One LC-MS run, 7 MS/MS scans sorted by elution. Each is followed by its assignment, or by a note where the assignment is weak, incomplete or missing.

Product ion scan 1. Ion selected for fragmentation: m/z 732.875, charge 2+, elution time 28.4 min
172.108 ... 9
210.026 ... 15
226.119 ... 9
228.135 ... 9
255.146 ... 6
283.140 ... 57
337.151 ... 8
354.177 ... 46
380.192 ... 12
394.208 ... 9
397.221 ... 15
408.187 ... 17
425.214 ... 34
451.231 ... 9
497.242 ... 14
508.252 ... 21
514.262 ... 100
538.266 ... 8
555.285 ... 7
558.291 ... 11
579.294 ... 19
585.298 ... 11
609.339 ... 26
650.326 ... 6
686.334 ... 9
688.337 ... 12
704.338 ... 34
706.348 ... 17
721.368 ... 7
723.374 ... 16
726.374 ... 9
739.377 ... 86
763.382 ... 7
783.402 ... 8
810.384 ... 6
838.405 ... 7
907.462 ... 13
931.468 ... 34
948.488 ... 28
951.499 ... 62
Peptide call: INN[Deamidated]KSPAPGAPGQAAA - likely, 70% / IN[Deamidated]NKSPAPGAPGQAAA - long shot, 5%
Peak labels (top candidate): 514.262: y6, 739.377: y9, 951.499: b10, 283.140: internal-PGQ, 354.177: internal-APGQ, 425.214: internal-PGQAA, 508.252: internal-PGAPGQ, 497.242: y6-17, 907.462: y11, 380.192: internal-PGAPG, 558.291: b5, 585.298: y7, 226.119: internal-APG, 394.208: internal-PAPGA, 228.135: b2, 726.374: b7

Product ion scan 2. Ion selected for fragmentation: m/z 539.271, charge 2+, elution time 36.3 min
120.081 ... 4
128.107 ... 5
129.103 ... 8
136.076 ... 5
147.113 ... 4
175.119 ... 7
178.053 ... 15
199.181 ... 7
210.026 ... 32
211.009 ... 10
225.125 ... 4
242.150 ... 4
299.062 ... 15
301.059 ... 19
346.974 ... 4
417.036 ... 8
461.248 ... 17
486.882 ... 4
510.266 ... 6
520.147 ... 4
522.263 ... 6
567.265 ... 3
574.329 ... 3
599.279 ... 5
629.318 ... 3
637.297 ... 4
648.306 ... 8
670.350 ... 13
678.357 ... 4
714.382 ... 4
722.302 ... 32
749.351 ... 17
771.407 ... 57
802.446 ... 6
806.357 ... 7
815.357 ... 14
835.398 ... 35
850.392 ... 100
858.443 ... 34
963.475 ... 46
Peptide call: LQTPDM[Oxidation]LSR picked at isotope +1 - likely, 75%
Peak labels: 835.398: y7, 670.350: y6-64, 175.119: y1, 637.297: y5, 242.150: b2, 225.125: b2-17

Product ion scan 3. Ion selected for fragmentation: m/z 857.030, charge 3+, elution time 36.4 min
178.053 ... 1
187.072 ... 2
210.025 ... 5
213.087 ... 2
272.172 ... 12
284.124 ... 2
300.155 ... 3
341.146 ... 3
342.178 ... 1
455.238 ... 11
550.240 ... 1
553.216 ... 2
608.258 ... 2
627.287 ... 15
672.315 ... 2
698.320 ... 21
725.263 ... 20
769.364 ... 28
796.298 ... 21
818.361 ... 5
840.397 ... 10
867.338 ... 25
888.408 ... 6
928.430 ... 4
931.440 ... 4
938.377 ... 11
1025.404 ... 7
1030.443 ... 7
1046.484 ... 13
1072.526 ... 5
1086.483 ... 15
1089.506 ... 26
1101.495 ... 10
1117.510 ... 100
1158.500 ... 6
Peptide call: DAISETDRTGAPDAGSSAAAGDNS[Phospho]PR - very likely, 90%
Intensity explained: 80% | Bonds covered: 12 of 25
Peak labels: 1117.510: b11, 769.364: y8-98, 867.338: y8, 796.298: y7, 698.320: y7-98, 725.263: y6, 627.287: y6-98, 1086.483: y23-98(2+), 1046.484: b10, 272.172: y2, 938.377: y9, 455.238: y4-98, 840.397: y9-98, 1025.404: y10, 888.408: b8, 300.155: b3, 341.146: internal-GAPD, 213.087: internal-PD, 284.124: internal-APD, 553.216: y4, 187.072: b2

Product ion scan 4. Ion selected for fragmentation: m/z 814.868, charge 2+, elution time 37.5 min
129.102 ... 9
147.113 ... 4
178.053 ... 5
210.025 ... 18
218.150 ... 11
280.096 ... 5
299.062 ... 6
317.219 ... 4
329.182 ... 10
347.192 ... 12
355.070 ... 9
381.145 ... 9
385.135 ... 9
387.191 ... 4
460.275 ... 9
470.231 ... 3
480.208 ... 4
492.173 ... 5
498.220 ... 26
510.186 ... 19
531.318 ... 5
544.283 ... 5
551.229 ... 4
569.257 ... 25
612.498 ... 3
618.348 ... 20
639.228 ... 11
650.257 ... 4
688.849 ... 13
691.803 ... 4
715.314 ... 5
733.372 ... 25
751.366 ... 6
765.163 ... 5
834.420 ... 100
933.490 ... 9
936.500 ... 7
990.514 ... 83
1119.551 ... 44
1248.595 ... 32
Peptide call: TC[Trioxidation]KEEGVTDSALEAK - very likely, 85%
Intensity explained: 74% | Bonds covered: 13 of 14
Peak labels: 834.420: y8, 990.514: y10, 1119.551: y11, 1248.595: y12, 733.372: y7, 618.348: y6, 510.186: b4, 688.849: y13(2+), 347.192: y3, 218.150: y2, 639.228: b5, 329.182: y3-18, 129.102: y1-18, 933.490: y9, 460.275: y4, 381.145: b3, 531.318: y5, 492.173: b4-18, 280.096: internal-C[Trioxidation]K, 147.113: y1

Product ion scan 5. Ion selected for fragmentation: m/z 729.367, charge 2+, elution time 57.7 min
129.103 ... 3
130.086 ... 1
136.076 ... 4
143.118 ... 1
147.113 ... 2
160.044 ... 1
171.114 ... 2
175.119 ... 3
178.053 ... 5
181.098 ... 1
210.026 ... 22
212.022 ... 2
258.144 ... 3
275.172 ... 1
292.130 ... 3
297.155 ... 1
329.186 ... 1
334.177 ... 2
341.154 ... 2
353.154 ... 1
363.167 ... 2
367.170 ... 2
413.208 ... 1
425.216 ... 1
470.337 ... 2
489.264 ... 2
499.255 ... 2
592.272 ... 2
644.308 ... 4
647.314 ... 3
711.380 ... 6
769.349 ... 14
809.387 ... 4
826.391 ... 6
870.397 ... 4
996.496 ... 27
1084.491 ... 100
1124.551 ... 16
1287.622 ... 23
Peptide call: VAYQAVDVTDVQK plus a sodium ion in place of a proton (+21.982 Da), site not determined - very likely, 90%
Peak labels: 1084.491: b10, 996.496: y9, 1287.622: y11, 1124.551: y10, 769.349: b7, 826.391: y7, 136.076: imm Y, 644.308: y11(2+), 258.144: y2-17, 292.130: internal-YQ, 129.103: y1-18, 334.177: b3, 147.113: y1, 489.264: y4, 171.114: b2, 363.167: internal-AYQ, 143.118: a2, 130.086: y1-17, 275.172: y2

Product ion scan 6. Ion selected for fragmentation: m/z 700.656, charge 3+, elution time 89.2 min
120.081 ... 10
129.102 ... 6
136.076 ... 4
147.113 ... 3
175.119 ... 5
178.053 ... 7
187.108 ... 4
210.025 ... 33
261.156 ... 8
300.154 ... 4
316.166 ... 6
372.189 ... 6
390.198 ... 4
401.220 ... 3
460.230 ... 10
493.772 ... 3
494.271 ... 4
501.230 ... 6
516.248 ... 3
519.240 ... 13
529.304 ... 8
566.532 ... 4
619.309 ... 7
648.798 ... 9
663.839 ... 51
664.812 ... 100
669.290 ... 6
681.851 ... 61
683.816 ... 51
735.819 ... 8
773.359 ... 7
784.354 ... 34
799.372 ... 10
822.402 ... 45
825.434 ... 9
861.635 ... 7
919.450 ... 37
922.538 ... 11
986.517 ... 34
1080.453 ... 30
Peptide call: VSFAQPPDTDTPGFVEENK + a sodium ion in place of a proton (+21.982 Da) (site open) - very likely, 90%
Peak labels: 822.402: y7, 919.450: y8, 784.354: y14(2+), 1080.453: b10, 519.240: y4, 460.230: y8(2+), 120.081: imm F, 735.819: y13(2+), 261.156: y2, 372.189: y3-18, 501.230: y4-18, 129.102: y1-18, 316.166: b3-18, 187.108: b2, 390.198: y3, 147.113: y1, 516.248: b5-17, 401.220: internal-PGFV

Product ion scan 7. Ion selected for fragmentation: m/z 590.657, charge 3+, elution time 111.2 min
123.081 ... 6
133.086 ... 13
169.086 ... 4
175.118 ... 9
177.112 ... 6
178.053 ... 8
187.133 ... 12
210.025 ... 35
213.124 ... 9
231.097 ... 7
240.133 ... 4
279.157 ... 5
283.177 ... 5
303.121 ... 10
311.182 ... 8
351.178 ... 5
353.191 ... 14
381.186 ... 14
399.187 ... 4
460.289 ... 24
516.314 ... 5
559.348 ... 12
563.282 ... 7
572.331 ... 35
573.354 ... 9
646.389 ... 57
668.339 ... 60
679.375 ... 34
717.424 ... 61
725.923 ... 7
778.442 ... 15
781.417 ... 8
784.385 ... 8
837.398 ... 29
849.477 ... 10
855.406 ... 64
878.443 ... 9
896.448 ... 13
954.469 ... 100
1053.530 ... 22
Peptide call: [Formyl]-GVM[Oxidation]LTHTAVVASVITAR - long shot, 15% / GVM[Oxidation]LT[Formyl]HTAVVASVITAR - long shot, 10% / GVM[Oxidation]LTHT[Formyl]AVVASVITAR - long shot, 10%
Peak labels (top candidate): 954.469: b9, 855.406: b8, 717.424: y7, 646.389: y6, 837.398: b8-18, 460.289: y4, 1053.530: b10, 559.348: y5, 175.118: y1

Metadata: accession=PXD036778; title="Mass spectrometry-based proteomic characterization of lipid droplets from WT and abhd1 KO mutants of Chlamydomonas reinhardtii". This one is from Chlamydomonas reinhardtii. Lipid droplets were isolated from nitrogen-starved Chlamydomonas reinhardtii wild type and two abhd1 insertional knockout mutants. Label-free proteomics compares the LD protein composition between the mutants and wild type, with three replicates each. Sample conditions: material: isolated lipid droplets; treatment: nitrogen starvation; genotype: wild type. Proteolysis was carried out with trypsin. Spectra were acquired on Q Exactive HF.